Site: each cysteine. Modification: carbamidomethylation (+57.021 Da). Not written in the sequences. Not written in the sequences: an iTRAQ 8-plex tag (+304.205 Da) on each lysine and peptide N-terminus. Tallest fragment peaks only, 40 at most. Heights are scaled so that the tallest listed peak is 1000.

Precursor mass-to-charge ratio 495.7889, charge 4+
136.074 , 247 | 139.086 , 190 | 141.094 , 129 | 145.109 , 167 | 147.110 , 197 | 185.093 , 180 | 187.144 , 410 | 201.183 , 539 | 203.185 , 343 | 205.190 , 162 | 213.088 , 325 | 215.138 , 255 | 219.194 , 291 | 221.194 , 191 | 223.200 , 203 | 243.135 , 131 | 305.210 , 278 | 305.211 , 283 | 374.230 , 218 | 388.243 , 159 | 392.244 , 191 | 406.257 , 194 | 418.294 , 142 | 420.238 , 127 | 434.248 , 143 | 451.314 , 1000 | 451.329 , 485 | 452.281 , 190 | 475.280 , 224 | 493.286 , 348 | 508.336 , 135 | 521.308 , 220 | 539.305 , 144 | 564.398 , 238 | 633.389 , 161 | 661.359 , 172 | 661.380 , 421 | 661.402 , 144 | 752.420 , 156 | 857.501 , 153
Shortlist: {"STPAITLESPDIK": "90%"}
Mass error: -6.8 ppm
Bonds covered: 5 of 12
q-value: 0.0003
Residues the ladder does not order: P3-A4, I5-D11
Labelled peaks:
m/z 451.314: y1
m/z 564.398: y2
m/z 392.244: b1
m/z 493.286: b2
m/z 661.380: b4
m/z 661.402: y3-18
m/z 475.280: b2-18
m/z 857.501: b6-18
m/z 305.210: cleaved tag

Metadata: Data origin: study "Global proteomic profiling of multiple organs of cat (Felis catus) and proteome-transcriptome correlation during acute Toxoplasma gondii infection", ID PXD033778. The specimen is from Felis catus. Experimental condition: time: 7 days post-infection. Proteins were digested with trypsin. The instrument was TripleTOF 5600.